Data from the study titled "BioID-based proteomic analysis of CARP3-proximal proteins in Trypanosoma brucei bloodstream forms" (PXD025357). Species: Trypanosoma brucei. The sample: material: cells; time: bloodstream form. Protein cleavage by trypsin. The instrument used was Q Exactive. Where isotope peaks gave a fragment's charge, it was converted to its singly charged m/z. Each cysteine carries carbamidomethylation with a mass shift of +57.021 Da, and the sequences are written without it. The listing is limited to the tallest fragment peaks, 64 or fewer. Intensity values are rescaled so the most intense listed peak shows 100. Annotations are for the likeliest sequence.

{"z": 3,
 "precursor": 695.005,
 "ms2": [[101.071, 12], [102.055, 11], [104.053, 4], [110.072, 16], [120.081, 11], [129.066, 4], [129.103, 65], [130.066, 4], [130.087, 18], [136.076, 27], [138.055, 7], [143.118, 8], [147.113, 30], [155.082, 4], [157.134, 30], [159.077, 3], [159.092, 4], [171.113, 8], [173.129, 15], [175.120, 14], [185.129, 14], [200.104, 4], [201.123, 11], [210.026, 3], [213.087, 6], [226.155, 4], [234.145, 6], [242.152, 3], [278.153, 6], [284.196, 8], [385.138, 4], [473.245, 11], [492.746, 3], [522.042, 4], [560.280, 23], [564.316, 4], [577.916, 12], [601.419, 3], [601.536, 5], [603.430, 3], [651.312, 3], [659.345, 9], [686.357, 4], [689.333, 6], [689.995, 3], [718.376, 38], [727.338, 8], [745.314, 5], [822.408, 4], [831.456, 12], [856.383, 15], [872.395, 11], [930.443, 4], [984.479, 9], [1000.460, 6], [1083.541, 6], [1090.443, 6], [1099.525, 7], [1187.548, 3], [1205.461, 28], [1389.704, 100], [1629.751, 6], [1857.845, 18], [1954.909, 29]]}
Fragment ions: y1 147.113; y2 278.153; y6 727.338; y7 856.383; y8 984.479; y8^2+ 492.746; y9 1083.541; y14 1629.751; y16 1857.845; y17 1954.909; b2 226.155; b8 872.395; b9 1000.460; b10 1099.525; y1-H2O 129.103; y1-NH3 130.087; p-NH3^3+ 689.333; Imm-Q 101.071; Imm-E 102.055; Imm-M 104.053; Imm-F 120.081
Sequences that fit:
#1 KPDISSDEQVKEFNSTMK | 99%
Modifications: none
Intensity explained: 37%
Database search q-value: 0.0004
Observed mass: 2081.993 Da